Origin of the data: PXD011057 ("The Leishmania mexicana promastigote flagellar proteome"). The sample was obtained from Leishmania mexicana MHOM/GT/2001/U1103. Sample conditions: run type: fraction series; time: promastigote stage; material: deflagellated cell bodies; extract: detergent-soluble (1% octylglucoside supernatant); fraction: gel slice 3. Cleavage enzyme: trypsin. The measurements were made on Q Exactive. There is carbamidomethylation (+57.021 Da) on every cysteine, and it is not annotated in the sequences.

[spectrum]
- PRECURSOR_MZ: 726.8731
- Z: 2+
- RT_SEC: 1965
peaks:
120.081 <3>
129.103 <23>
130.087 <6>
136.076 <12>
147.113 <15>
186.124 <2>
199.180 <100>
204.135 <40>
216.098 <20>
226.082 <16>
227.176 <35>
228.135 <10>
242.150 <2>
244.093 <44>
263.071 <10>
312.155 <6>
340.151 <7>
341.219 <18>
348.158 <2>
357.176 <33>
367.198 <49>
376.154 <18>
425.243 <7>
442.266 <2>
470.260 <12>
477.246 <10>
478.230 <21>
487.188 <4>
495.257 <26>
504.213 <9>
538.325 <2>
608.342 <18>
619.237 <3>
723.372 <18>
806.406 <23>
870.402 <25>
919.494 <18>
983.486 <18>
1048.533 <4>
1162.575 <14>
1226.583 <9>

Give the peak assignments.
{"y1-18": 129.10, "y1-17": 130.09, "imm. Y": 136.08, "y1": 147.11, "y2-18": 186.12, "a2": 199.18, "y2": 204.14, "internal NE-28": 216.10, "internal NE-18": 226.08, "b2": 227.18, "internal LN": 228.14, "internal IQ": 242.15, "internal NE": 244.09, "internal M(ox)D": 263.07, "b3": 341.22, "internal LNE": 357.18, "y3": 367.20, "internal IM(ox)D": 376.15, "a4": 442.27, "b4": 470.26, "y4-18": 477.25, "y4-17": 478.23, "y4": 495.26, "internal NEIM(ox)": 504.21, "y5": 608.34, "y6": 723.37, "y7-64": 806.41, "y7": 870.40, "y8-64": 919.49, "y8": 983.49, "y9-64": 1048.53, "y10-64": 1162.58, "y10": 1226.58}

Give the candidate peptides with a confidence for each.
LLNEIM(ox)DIQYGK
Chance of being right: 99%

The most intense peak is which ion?
m/z 199.180 represents a2, namely the first 2 residues (LL), charge 1+, minus CO.

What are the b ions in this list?
b2, b3 and b4.

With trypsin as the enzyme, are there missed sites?
There are none.

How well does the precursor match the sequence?
Expected m/z 726.8738; deviation -0.9 ppm.